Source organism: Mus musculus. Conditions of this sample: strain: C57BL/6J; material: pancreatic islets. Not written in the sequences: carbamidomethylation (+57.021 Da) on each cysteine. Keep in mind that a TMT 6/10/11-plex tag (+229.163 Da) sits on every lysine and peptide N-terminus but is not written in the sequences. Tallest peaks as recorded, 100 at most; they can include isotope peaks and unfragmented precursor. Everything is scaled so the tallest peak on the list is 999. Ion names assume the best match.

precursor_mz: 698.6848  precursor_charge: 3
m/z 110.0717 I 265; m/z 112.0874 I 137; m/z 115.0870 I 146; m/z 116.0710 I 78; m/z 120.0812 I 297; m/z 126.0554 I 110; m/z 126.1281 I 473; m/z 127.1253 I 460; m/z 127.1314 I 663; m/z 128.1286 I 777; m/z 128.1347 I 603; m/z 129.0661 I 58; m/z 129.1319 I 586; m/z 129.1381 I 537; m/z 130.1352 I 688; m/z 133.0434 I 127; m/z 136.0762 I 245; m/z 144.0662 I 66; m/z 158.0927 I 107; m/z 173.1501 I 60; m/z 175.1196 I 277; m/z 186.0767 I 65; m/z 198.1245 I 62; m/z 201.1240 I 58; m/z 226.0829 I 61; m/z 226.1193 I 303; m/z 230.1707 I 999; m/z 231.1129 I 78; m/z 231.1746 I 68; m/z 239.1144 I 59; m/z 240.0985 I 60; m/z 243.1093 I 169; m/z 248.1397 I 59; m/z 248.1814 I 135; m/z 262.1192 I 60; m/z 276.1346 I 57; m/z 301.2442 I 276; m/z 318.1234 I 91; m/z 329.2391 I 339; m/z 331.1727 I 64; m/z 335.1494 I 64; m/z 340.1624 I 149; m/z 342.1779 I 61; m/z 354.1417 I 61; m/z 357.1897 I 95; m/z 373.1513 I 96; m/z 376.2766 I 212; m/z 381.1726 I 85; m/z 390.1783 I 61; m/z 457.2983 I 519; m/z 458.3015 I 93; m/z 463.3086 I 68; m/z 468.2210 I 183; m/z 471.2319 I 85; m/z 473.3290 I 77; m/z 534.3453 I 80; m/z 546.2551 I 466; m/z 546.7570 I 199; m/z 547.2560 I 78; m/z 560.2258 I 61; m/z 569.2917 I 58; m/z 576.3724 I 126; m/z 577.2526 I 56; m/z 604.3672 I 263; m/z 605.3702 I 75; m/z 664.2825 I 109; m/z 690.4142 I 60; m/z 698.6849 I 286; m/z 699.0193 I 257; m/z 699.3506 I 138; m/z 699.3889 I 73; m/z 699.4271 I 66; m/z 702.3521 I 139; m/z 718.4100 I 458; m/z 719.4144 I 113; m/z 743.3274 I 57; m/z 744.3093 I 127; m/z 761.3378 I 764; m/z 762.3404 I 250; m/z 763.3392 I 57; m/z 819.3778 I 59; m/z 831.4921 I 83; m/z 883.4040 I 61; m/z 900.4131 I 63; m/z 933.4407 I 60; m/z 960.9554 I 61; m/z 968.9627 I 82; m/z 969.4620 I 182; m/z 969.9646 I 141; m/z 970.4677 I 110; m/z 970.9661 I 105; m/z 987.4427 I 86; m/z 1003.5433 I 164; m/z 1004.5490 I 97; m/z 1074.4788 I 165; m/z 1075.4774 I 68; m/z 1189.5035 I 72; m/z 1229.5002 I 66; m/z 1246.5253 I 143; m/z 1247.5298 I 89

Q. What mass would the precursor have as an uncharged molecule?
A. From (m/z − 1.00728) × 3 we get 2093.033 Da.

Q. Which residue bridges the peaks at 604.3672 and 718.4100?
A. Measured gap 114.0428 versus residue mass 114.0429: a match to asparagine (N).

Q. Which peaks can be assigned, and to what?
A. 175.1196 is y1; 335.1494 is y2; 577.2526 is y4; 664.2825 is y5; 761.3378 is y6; 381.1726 is y6 2+; 546.2551 is y9 2+; 819.3778 is y14 2+; 883.4040 is y15 2+; 329.2391 is b1; 457.2983 is b2; 604.3672 is b3; 718.4100 is b4; 831.4921 is b5; 1003.5433 is b7; 158.0927 is y1-NH3; 318.1234 is y2-NH3; 560.2258 is y4-NH3; 743.3274 is y6-H2O; 744.3093 is y6-NH3; 900.4131 is y7-NH3; 987.4427 is y8-NH3; 1074.4788 is y9-NH3; 1189.5035 is y10-NH3; 1246.5253 is y11-NH3; 301.2442 is a1; 576.3724 is a3; 690.4142 is a4; 698.6849 is prec 3+; 243.1093 is NQ internal; 248.1397 is QF-CO internal; 262.1192 is FN internal; 276.1346 is QF internal; 331.1727 is SSR internal; 390.1783 is QFN internal; 112.0874 is imm(R-NH3); 120.0812 is imm(F); 133.0434 is imm(C(cam)); 230.1707 is cleaved tag; 126.1281 is reporter; 127.1253 is reporter; 127.1314 is reporter; 128.1286 is reporter; 128.1347 is reporter; 129.1319 is reporter; 129.1381 is reporter; 130.1352 is reporter; 231.1746 is cleaved tag iso1; 458.3015 is b2 iso1; 546.7570 is y9 2+ iso1; 547.2560 is y9 2+ iso2; 605.3702 is b3 iso1; 699.0193 is prec 3+ iso1; 699.3506 is prec 3+ iso2; 719.4144 is b4 iso1; 762.3404 is y6 iso1; 763.3392 is y6 iso2; 1004.5490 is b7 iso1; 1075.4774 is y9-NH3 iso1; 1247.5298 is y11-NH3 iso1

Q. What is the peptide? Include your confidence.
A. VQFNLGN(+0.98)SSRPSNQCR
P(correct): 0.99
Not ruled out: none found

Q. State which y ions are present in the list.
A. y1, y2, y4, y5, y6, y9, y14 and y15.

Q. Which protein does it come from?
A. SREBP regulating gene protein (Spring1, Q8BTG6), residues 61 to 76.